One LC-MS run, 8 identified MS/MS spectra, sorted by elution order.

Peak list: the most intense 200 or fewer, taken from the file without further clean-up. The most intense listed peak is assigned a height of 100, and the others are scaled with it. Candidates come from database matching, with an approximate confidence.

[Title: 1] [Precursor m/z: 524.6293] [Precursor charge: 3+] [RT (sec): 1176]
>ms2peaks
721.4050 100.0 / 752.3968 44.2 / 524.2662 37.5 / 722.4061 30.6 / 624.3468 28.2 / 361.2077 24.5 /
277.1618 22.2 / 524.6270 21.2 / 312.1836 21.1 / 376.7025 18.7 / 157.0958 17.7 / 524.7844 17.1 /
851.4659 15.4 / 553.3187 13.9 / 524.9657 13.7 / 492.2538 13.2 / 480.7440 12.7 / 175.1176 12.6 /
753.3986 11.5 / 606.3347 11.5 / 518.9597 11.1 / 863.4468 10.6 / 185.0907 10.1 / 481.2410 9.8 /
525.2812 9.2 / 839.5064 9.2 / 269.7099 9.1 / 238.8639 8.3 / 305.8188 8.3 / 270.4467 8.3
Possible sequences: {"ELRPQQVPAHLQR": "90%"}
Mods: none
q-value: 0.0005
Neutral mass: 1570.866 Da
Peaks accounted for: 721.4050 = y6, 752.3968 = b6, 722.4061 = y6 isotope, 624.3468 = b5, 361.2077 = y6++, 277.1618 = y4++, 524.6270 = parent+++, 376.7025 = b6++, 851.4659 = b7, 553.3187 = y4, 524.9657 = parent+++ isotope, 175.1176 = y1, 753.3986 = b6 isotope, 606.3347 = b5-H2O

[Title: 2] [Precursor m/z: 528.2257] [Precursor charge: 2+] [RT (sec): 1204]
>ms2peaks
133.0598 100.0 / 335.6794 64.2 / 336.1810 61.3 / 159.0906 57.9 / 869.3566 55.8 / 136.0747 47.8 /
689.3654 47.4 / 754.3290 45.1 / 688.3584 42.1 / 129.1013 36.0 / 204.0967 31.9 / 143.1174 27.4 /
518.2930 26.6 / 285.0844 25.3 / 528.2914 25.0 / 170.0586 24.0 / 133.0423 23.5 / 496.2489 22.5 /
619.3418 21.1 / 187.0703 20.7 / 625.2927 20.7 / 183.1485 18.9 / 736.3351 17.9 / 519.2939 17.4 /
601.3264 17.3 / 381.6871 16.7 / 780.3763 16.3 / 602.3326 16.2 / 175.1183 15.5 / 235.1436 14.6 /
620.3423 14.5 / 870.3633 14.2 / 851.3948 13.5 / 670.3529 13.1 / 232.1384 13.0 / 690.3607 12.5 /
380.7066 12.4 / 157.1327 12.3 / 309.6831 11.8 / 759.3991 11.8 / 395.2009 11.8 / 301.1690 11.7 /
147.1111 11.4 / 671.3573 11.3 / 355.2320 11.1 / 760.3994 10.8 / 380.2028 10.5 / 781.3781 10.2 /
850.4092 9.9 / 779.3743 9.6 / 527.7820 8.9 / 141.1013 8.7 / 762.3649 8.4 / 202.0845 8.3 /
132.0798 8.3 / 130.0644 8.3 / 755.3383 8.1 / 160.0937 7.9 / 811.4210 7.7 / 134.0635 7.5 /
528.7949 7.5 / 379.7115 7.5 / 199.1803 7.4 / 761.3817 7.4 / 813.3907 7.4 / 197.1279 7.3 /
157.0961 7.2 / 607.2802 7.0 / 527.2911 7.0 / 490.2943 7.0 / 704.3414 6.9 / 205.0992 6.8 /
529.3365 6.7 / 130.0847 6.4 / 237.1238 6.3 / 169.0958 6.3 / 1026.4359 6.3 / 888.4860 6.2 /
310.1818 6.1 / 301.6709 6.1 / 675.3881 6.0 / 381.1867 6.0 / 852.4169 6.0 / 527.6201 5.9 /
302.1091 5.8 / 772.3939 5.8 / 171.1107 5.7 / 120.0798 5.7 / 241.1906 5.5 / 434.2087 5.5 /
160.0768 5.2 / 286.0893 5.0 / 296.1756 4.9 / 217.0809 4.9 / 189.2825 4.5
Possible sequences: {"WDEETYGR": "99%"}
Mods: none
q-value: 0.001
Neutral mass: 1054.437 Da
Peaks accounted for: 159.0906 = imm(W), 869.3566 = y7, 136.0747 = imm(Y), 754.3290 = y6, 496.2489 = y4, 625.2927 = y5, 175.1183 = y1, 870.3633 = y7 isotope, 232.1384 = y2, 395.2009 = y3, 755.3383 = y6 isotope, 160.0937 = imm(W) isotope, 607.2802 = y5-H2O, 302.1091 = b2

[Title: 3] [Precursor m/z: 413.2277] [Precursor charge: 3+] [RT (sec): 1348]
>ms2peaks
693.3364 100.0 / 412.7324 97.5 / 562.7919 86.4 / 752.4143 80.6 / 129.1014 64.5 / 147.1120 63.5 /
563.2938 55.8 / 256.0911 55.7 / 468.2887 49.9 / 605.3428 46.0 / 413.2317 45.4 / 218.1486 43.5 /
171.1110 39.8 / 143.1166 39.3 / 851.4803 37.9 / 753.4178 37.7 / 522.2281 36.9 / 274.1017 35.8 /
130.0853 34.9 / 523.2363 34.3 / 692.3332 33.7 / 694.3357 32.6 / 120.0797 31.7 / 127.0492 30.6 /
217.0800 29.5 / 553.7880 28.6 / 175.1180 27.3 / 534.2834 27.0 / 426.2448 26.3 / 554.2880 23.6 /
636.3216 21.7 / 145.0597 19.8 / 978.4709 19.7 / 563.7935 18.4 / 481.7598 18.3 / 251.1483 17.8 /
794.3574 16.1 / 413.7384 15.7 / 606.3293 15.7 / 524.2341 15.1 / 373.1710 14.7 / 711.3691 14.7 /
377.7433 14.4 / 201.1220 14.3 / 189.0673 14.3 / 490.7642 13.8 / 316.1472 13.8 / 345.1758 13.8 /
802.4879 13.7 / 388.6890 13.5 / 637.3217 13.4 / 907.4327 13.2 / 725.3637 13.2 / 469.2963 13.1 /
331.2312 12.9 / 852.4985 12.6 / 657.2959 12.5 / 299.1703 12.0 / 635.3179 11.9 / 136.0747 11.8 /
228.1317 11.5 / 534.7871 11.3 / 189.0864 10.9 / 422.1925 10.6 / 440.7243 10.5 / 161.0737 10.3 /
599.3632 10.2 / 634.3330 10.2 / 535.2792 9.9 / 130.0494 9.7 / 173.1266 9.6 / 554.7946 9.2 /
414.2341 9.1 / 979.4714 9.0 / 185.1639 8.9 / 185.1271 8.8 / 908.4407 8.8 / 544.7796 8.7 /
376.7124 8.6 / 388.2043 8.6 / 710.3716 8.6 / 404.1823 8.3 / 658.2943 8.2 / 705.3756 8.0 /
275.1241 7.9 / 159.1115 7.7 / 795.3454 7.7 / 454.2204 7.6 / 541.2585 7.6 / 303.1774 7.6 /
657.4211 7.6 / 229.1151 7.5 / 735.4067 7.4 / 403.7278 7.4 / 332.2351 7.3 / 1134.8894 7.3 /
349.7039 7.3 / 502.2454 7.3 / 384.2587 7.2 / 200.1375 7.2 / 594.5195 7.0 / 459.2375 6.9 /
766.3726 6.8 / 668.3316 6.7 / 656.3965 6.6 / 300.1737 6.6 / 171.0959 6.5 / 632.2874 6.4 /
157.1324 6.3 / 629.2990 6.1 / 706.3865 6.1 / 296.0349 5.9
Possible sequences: {"IGSEVFHHLAK": "99%"}
Mods: none
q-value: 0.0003
Neutral mass: 1236.661 Da
Peaks accounted for: 562.7919 = y10++, 752.4143 = y6, 129.1014 = y1-H2O, 147.1120 = y1, 563.2938 = y10++ isotope, 256.0911 = internal GSE-H2O, 468.2887 = y4, 605.3428 = y5, 218.1486 = y2, 171.1110 = b2, 143.1166 = a2, 851.4803 = y7, 753.4178 = y6 isotope, 274.1017 = internal GSE, 130.0853 = y1-NH3, 120.0797 = imm(F), 127.0492 = internal GS-H2O, 217.0800 = internal SE, 553.7880 = y10-H2O++, 534.2834 = y9++, 426.2448 = y7++, 554.2880 = y10-H2O++ isotope, 145.0597 = internal GS, 563.7935 = y10++ 2nd isotope, 481.7598 = y8-H2O++, 251.1483 = internal HL, 373.1710 = internal GSEV, 201.1220 = y2-NH3, 490.7642 = y8++, 316.1472 = internal SEV, 907.4327 = b8, 469.2963 = y4 isotope, 331.2312 = y3, 534.7871 = y9++ isotope, 189.0864 = internal SE-CO, 422.1925 = internal FHH, 554.7946 = y10-H2O++ 2nd isotope, 185.1271 = internal LA, 908.4407 = b8 isotope, 376.7124 = y6++, 388.2043 = internal HHL, 275.1241 = internal HH, 454.2204 = b8++, 303.1774 = y5++, 229.1151 = internal EV, 200.1375 = y2-H2O, 157.1324 = internal LA-CO

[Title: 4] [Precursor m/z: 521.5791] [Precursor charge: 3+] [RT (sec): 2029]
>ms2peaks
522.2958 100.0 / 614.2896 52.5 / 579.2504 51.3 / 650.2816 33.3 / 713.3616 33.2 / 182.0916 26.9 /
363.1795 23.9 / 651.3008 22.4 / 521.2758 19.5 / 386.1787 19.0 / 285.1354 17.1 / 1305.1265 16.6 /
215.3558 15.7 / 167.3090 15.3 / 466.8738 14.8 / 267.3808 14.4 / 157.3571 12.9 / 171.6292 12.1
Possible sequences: {"FHTLDIDAASEMRG": "90%"}
Mods: none
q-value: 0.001
Neutral mass: 1561.715 Da
Peaks accounted for: 614.2896 = b5, 579.2504 = y5, 650.2816 = y6, 182.0916 = y3++, 363.1795 = y3, 386.1787 = b3, 285.1354 = b2

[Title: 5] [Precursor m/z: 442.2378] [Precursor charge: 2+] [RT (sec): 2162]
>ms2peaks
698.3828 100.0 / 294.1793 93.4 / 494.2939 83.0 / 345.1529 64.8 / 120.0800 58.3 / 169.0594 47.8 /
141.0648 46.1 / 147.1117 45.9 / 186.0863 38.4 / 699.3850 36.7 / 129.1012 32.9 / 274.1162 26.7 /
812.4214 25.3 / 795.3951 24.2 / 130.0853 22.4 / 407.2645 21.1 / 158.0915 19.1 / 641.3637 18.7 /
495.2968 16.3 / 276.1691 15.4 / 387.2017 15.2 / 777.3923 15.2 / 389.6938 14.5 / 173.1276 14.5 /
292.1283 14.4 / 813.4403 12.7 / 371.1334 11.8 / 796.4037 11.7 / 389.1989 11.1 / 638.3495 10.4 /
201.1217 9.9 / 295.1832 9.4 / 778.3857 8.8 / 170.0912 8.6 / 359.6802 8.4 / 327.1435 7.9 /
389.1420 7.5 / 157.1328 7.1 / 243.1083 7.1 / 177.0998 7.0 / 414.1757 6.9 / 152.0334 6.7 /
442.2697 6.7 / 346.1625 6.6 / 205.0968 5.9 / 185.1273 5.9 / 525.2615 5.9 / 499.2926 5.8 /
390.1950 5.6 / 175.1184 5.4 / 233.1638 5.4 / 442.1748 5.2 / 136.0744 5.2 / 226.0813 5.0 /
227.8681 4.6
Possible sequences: {"ANGFSIFK": "99%"}
Mods: none
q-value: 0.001
Neutral mass: 882.461 Da
Peaks accounted for: 698.3828 = y6, 294.1793 = y2, 494.2939 = y4, 120.0800 = imm(F), 169.0594 = b2-NH3, 147.1117 = y1, 186.0863 = b2, 699.3850 = y6 isotope, 129.1012 = y1-H2O, 274.1162 = internal GFS-H2O, 812.4214 = y7, 795.3951 = y7-NH3, 130.0853 = y1-NH3, 407.2645 = y3, 158.0915 = a2, 641.3637 = y5, 495.2968 = y4 isotope, 276.1691 = y2-H2O, 173.1276 = internal SI-CO, 292.1283 = internal GFS, 796.4037 = y7-NH3 isotope, 201.1217 = internal SI, 295.1832 = y2 isotope, 243.1083 = b3, 177.0998 = internal GF-CO, 205.0968 = internal GF, 226.0813 = b3-NH3

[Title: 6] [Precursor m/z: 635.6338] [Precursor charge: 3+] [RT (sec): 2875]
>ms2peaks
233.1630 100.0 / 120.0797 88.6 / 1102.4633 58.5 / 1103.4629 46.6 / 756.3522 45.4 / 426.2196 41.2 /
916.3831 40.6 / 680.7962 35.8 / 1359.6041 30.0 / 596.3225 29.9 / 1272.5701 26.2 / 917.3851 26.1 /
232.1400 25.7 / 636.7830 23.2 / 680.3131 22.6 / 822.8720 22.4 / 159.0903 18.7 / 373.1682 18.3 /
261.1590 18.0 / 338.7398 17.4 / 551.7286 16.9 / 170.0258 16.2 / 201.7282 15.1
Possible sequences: {"IFDGLSGLWC(cam)C(cam)GLGHGR": "99%"}
Mods: carbamidomethylation on C10 and carbamidomethylation on C11
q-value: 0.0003
Neutral mass: 1903.880 Da
Peaks accounted for: 233.1630 = a2, 120.0797 = imm(F), 1102.4633 = y9, 1103.4629 = y9 isotope, 756.3522 = y7, 426.2196 = y4, 916.3831 = y8, 1359.6041 = y12, 596.3225 = y6, 1272.5701 = y11, 917.3851 = y8 isotope, 232.1400 = y2, 680.3131 = y12++, 822.8720 = y15++, 159.0903 = imm(W), 373.1682 = internal DGLS, 261.1590 = b2, 551.7286 = y9++

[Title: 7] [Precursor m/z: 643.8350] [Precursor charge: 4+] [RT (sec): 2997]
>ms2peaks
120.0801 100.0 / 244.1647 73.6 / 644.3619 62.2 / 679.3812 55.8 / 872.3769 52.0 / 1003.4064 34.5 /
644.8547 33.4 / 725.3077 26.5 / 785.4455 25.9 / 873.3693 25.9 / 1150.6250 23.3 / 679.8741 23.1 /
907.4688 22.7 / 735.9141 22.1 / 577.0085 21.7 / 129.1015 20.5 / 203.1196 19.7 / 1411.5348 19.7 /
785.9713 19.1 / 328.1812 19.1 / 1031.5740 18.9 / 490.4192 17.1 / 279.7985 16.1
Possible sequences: {"MHGLGNDFMVLDLVSQHAHILPK": "90%"}
Mods: none
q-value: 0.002
Neutral mass: 2571.311 Da
Peaks accounted for: 120.0801 = imm(F), 244.1647 = y2, 679.3812 = y12++, 872.3769 = b8, 1003.4064 = b9, 725.3077 = b7, 785.4455 = y14++, 735.9141 = y13++, 129.1015 = y1-H2O

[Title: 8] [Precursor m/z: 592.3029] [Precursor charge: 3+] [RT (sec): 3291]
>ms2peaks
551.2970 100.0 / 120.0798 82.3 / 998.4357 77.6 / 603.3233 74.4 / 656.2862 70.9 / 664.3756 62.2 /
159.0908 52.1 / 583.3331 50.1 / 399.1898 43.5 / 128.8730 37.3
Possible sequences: {"APTEQEINDLIFAWK": "90%"}
Mods: none
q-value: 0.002
Neutral mass: 1773.887 Da
Peaks accounted for: 551.2970 = y4, 120.0798 = imm(F), 998.4357 = b9, 656.2862 = b6, 664.3756 = y5, 159.0908 = imm(W), 399.1898 = b4

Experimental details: The protease here was trypsin. The mass spectrometer used was Orbitrap Exploris 480, with HCD as the fragmentation method.